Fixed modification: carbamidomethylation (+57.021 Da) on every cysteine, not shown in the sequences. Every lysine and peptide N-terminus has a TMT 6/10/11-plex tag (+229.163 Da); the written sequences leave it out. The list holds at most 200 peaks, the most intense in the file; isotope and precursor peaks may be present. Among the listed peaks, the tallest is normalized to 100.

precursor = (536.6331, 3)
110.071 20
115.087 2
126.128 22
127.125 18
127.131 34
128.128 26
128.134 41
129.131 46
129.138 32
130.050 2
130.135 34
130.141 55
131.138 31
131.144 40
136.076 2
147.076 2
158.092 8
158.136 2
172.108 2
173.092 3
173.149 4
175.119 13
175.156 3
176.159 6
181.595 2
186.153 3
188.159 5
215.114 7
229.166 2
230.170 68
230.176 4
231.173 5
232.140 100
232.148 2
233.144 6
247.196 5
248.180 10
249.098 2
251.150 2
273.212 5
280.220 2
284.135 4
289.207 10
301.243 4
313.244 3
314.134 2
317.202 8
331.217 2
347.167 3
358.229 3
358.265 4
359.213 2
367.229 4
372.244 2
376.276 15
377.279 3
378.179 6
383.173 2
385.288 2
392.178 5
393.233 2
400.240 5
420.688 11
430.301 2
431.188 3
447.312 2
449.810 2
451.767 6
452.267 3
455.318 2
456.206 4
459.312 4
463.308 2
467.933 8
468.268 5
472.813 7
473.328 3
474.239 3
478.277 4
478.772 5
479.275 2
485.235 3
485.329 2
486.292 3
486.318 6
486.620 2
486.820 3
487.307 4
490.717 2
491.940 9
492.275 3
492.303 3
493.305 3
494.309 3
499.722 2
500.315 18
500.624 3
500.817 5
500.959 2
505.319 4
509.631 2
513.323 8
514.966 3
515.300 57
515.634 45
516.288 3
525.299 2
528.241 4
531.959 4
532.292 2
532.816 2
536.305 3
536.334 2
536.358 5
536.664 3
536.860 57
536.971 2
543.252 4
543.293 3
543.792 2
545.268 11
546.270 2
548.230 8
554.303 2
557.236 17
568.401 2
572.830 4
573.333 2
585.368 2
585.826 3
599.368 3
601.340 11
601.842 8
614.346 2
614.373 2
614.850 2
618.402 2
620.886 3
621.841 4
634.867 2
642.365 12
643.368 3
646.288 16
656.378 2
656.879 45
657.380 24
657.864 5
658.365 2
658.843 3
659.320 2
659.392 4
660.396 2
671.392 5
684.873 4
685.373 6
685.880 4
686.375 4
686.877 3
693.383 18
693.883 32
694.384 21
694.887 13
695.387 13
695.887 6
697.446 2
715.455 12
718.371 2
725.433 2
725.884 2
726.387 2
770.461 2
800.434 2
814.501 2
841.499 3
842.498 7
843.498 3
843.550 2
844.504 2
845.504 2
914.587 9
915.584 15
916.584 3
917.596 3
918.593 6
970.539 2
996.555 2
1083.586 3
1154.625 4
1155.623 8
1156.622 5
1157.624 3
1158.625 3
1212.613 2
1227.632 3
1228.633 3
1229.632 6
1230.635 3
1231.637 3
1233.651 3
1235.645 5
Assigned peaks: 175.119 (y1), 232.140 (y2), 347.167 (y3), 545.268 (y5), 451.767 (y6++), 516.288 (y7++), 572.830 (y8++), 317.202 (b1), 158.092 (y1-NH3), 215.114 (y2-NH3), 431.188 (y4-NH3), 528.241 (y5-NH3), 400.240 (b2-CH4SO), 513.323 (b3-CH4SO), 642.365 (b4-CH4SO), 289.207 (a1), 515.300 (precursor-CH4SO+++), 314.134 (internal PTD), 671.392 (internal KPTD), 697.446 (internal LEKP), 230.170 (intact tag), 126.128 (reporter), 127.125 (reporter), 127.131 (reporter), 128.128 (reporter), 128.134 (reporter), 129.131 (reporter), 129.138 (reporter), 130.135 (reporter), 130.141 (reporter), 131.138 (reporter), 131.144 (reporter), 231.173 (intact tag 13C), 233.144 (y2 13C), 452.267 (y6++ 13C), 515.634 (precursor-CH4SO+++ 13C), 546.270 (y5 13C), 573.333 (y8++ 13C), 643.368 (b4-CH4SO 13C)
Proposed peptide: SM[+15.9949]LEKPTDGR
P(correct): 99%
Mods: oxidation on M2
Chemical formula: C62[13C]8H120N16[15N]2O22S
Calculated mass: 1606.8754 Da
Precursor mass error: +1.3 ppm
Share of listed intensity explained: 48%
Bonds covered: 8 of 9
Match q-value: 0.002
Order taken from the database: P6-T7

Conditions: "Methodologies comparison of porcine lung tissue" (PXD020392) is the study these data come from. The sample was obtained from Sus scrofa domesticus. The sample: material: lung tissue; tmt mix: control and hydrogen sulfide inhalation lung samples; fraction: fraction 4. The protease here was trypsin. Which instrument and fragmentation? Orbitrap Fusion Lumos and HCD.